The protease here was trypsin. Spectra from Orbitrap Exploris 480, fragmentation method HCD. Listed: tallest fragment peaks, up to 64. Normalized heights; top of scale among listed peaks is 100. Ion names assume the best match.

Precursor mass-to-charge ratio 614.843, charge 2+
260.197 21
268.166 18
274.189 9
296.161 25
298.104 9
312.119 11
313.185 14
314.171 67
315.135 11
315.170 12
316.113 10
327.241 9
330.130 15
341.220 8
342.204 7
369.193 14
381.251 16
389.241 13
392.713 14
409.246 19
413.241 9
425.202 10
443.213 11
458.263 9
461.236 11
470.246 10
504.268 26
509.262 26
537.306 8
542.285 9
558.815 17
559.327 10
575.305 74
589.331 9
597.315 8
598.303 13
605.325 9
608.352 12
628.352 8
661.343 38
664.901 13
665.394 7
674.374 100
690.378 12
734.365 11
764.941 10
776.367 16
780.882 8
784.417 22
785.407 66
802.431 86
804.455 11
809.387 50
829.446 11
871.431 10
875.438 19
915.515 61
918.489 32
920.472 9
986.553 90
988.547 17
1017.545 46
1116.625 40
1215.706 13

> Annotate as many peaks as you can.
260.197: y2+, 296.161: b3-H2O+, 298.104: ADE-H2O internal, 313.185: ALQ internal, 314.171: b3+, 316.113: ADE internal, 341.220: LQV internal, 389.241: y3+, 392.713: y7-H2O++, 409.246: b4-H2O+, 458.263: y8++, 504.268: y4+, 537.306: b5-H2O+, 575.305: y5+, 674.374: y6+, 784.417: y7-H2O+, 785.407: y7-NH3+, 802.431: y7+, 915.515: y8+, 986.553: y9+

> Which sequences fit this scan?
ELALQVADELK, almost certain
Looks chimeric with: GQEAELVVVDLTKGEQK, 3+, precursor 615.00. Ions: 461.236: y4+, 589.331: y5+, 690.378: y6+, 918.489: y8+, 1116.625: y10+